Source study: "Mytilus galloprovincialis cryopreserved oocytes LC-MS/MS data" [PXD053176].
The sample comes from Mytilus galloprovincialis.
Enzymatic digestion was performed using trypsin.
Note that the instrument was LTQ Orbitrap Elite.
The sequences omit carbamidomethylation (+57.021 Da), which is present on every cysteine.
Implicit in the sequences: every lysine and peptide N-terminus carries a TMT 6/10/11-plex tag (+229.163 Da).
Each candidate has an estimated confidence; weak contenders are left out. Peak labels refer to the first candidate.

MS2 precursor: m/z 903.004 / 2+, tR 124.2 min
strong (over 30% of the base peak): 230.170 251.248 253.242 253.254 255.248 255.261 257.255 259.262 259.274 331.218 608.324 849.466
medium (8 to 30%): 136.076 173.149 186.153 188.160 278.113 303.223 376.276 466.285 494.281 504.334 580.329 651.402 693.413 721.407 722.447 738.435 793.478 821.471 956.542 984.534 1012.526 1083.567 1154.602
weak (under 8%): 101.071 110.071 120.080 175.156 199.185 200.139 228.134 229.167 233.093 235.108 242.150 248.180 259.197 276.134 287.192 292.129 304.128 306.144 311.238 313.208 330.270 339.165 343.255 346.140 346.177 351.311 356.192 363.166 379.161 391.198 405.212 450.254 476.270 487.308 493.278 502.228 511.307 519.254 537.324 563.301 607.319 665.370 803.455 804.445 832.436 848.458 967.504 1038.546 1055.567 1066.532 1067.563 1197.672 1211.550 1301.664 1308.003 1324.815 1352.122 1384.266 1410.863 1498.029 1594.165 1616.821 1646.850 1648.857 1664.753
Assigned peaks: 376.276 is y1 +K | 504.334 is y2 +Q | 651.402 is y3 +F | 793.478 is y5 +AA | 956.542 is y6 +Y | 1197.672 is y8 +LQ | 331.218 is b1 +T | 494.281 is b2 +Y | 608.324 is b3 +N | 721.407 is b4 +L | 849.466 is b5 +Q | 1012.526 is b6 +Y | 1083.567 is b7 +A | 1154.602 is b8 +A | 1301.664 is b9 +F | 487.308 is y2-NH3 | 1067.563 is y7-NH3 | 476.270 is b2-H2O | 832.436 is b5-NH3 | 1066.532 is b7-NH3 | 303.223 is a1 | 466.285 is a2 | 580.329 is a3 | 693.413 is a4 | 821.471 is a5 | 984.534 is a6 | 1055.567 is a7 | 306.144 is int YAA | 356.192 is int NLQ | 363.166 is int QYA | 391.198 is int YNL | 405.212 is int LQY | 519.254 is int YNLQ | 101.071 is immonium Q | 120.080 is immonium F | 136.076 is immonium Y | 230.170 is tag ion
First choice: TYNLQYAAFQK (99%)
Modifications: only the fixed ones; Formula: C79[13C]8H131N17[15N]2O22; Intensity explained: 42%; Cleavages seen: 10 of 10; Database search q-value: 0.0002; Order taken from the database: none